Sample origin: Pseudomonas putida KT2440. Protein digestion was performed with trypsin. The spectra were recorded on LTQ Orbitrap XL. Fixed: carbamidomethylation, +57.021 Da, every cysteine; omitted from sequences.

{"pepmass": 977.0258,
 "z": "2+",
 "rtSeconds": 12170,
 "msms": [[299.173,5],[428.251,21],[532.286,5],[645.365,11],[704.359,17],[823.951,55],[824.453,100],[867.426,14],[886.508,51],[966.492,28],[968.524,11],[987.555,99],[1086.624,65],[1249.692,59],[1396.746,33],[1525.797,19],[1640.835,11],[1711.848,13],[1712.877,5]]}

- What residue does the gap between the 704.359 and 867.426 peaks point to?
  A residue mass of 163.063, that of tyrosine (Y), matches the observed gap of 163.067.

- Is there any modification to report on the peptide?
  Modifications to report: none.

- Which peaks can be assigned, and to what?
  987.555 y10 | 1086.624 y11 | 1249.692 y12 | 886.508 y9 | 1396.746 y13 | 966.492 b8 | 428.251 b4 | 1525.797 y14 | 704.359 b6 | 867.426 b7 | 1711.848 y16 | 645.365 y6 | 968.524 p-NH3 2+ | 1640.835 y15 | 532.286 y5 | 299.173 internal INA

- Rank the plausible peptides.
  KLADEFYVTGAIINAATR (0.99)

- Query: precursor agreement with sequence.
  The computed m/z is 977.0256; the error is therefore +0.2 ppm.

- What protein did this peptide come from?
  Tetratricopeptide repeat protein (PP_1787, Q88LY9), residues 85 to 102.

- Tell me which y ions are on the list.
  y5, y6, y9, y10, y11, y12, y13, y14, y15 and y16.

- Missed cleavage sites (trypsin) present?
  Cleavage was missed after K1, for a total of 1.